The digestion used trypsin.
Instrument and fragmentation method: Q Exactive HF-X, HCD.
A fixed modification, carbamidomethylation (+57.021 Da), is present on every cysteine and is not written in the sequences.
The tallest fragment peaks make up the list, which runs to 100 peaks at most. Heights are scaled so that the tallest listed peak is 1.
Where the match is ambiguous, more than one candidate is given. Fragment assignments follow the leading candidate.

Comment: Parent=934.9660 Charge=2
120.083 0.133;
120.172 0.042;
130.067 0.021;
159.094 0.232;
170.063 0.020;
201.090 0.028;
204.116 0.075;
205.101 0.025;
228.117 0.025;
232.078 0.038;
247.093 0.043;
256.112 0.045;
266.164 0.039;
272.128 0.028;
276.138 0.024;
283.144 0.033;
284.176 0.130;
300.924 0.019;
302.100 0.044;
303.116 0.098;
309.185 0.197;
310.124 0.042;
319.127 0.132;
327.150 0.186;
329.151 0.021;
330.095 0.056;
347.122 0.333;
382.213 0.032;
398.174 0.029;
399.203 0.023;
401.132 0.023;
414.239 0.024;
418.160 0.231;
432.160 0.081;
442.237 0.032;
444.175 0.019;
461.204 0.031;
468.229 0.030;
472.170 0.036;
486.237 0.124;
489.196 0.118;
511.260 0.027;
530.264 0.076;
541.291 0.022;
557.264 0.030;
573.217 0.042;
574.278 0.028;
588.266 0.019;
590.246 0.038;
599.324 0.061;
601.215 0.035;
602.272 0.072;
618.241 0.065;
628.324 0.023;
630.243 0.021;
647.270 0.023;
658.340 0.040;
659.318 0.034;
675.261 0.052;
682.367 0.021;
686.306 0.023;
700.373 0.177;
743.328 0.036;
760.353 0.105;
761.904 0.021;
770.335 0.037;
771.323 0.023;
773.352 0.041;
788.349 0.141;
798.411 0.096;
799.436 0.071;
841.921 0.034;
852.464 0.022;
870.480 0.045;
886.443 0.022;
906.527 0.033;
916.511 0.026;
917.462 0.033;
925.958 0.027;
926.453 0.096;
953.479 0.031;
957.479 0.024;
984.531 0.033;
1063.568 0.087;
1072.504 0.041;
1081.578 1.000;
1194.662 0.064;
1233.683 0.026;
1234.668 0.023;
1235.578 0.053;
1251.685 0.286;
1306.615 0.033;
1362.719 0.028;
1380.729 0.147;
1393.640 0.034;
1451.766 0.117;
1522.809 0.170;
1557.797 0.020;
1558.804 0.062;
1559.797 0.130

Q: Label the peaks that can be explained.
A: {"284.176": "y2 +HK", "399.203": "y3 +D", "486.237": "y4 +S", "599.324": "y5 +L", "700.373": "y6 +T", "799.436": "y7 +V", "870.480": "y8 +A", "984.531": "y9 +N", "1081.578": "y10 +P", "541.291": "y10 2+", "1194.662": "y11 +L", "1251.685": "y12 +G", "1380.729": "y13 +E", "1451.766": "y14 +A", "1522.809": "y15 +A", "761.904": "y15 2+", "841.921": "y16 2+ +C", "347.122": "b2 +WC", "418.160": "b3 +A", "489.196": "b4 +A", "618.241": "b5 +E", "675.261": "b6 +G", "788.349": "b7 +L", "266.164": "y2-H2O", "468.229": "y4-H2O", "682.367": "y6-H2O", "852.464": "y8-H2O", "1063.568": "y10-H2O", "1233.683": "y12-H2O", "1234.668": "y12-NH3", "1362.719": "y13-H2O", "770.335": "b7-H2O", "319.127": "a2", "461.204": "a4", "590.246": "a5", "647.270": "a6", "760.353": "a7", "925.958": "p-H2O 2+", "926.453": "p-NH3 2+", "201.090": "AE internal", "232.078": "CA internal", "272.128": "AAE internal", "283.144": "PNA internal", "303.116": "CAA internal", "329.151": "AAEG internal", "382.213": "GLPN internal", "432.160": "CAAE internal", "159.094": "immonium W"}

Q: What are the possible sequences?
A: WCAAEGLPNAVTLSDHK
Certainty: very high
Other candidates: -
Apparently also in the isolation window: GFAEASAYDAIDGAPEER [z=2] - b2 205.101, b3 276.138, y4 530.264, y7 773.352, y8 886.443, y9 957.479, y10 1072.504, y12 1306.615, y13 1393.640